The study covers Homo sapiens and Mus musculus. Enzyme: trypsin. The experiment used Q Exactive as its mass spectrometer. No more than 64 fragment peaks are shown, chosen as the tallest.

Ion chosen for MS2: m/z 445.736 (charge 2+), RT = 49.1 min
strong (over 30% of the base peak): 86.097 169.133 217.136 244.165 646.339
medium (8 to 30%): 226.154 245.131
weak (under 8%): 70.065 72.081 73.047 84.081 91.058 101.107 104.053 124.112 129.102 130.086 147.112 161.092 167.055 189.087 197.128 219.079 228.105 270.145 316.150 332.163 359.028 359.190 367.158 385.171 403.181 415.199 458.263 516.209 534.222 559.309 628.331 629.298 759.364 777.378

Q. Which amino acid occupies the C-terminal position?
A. Lysine [K].

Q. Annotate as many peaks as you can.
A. [(244.165, "y2"), (217.136, "a2"), (86.097, "Imm-L/I"), (646.339, "y6"), (226.154, "y2-H2O"), (245.131, "b2"), (129.102, "y1-H2O"), (70.065, "Imm-P"), (147.112, "y1"), (104.053, "Imm-M"), (189.087, "int. ST"), (777.378, "y7"), (403.181, "int. STVD"), (84.081, "Imm-K-NH3"), (359.190, "y3"), (559.309, "y5"), (101.107, "Imm-K"), (332.163, "b3"), (316.150, "int. TVD"), (458.263, "y4"), (628.331, "y6-H2O"), (161.092, "int. ST-CO"), (759.364, "y7-H2O"), (629.298, "b6-H2O"), (72.081, "Imm-V"), (415.199, "b4-H2O"), (130.086, "y1-NH3"), (219.079, "int. MS")]

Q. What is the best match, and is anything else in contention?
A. LMSTVDPK
Match confidence: confident, 99%
Other candidates: none

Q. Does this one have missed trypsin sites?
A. The peptide contains none.

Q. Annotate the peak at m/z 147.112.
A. m/z 147.112 is due to y1, that is, the last residue (K), charge 1+.

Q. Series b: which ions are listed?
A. b2 and b3.